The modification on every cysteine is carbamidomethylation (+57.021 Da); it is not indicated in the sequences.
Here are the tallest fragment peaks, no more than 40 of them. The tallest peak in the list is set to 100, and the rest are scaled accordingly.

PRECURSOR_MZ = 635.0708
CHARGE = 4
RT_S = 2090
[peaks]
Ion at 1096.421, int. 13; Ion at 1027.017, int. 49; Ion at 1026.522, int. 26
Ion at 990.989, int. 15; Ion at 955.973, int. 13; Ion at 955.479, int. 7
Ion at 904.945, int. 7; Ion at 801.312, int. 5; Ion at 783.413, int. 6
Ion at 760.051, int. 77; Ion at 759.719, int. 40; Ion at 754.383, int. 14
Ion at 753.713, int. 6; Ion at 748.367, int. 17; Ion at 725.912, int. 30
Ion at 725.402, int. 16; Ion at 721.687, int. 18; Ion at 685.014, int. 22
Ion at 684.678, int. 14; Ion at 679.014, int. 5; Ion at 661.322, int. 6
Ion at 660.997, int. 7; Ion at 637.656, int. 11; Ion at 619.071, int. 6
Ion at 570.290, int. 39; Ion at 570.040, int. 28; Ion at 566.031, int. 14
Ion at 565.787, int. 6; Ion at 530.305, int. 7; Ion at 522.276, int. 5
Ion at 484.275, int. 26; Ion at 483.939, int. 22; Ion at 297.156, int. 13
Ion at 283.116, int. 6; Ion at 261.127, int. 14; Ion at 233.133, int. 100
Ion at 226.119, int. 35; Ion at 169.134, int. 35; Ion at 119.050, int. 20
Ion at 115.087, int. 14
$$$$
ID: M[Oxidation]LPQAATEDDIRGQLQSHGVQAR 90%
Modified residues: oxidation on M1
Molecular formula: C104H173N35O37S
Intensity explained: 70%
Backbone bonds with an ion: 9 of 22
Protein match: RNA-binding protein 10 (RBM10, P98175)
Position in protein: 135-157
Protein's organism: Homo sapiens
Precursor neutral mass: 2536.254 Da
Peaks accounted for:
| m/z | ion |
|---|---|
| 233.133 | a2 |
| 760.051 | y21^3+ M+1 |
| 1027.017 | y19^2+ M+1 |
| 759.719 | y21^3+ |
| 570.290 | y21^4+ M+1 |
| 570.040 | y21^4+ |
| 484.275 | y13^3+ M+1 |
| 1026.522 | y19^2+ |
| 483.939 | y13^3+ |
| 685.014 | y19^3+ M+1 |
| 725.402 | y13^2+ |
| 990.989 | y18^2+ |
| 684.678 | y19^3+ |
| 754.383 | y7 |
| 261.127 | b2 |
| 955.973 | y17^2+ M+1 |
| 297.156 | internal PQA |
| 530.305 | y5 |
| 955.479 | y17^2+ |
| 904.945 | y16^2+ |
| 660.997 | y18^3+ |
| 619.071 | p-CH4SO^4+ |
| 522.276 | y14^3+ |

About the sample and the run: The sample was prepared from Homo sapiens. Cleaved with trypsin. Fragmentation used: HCD.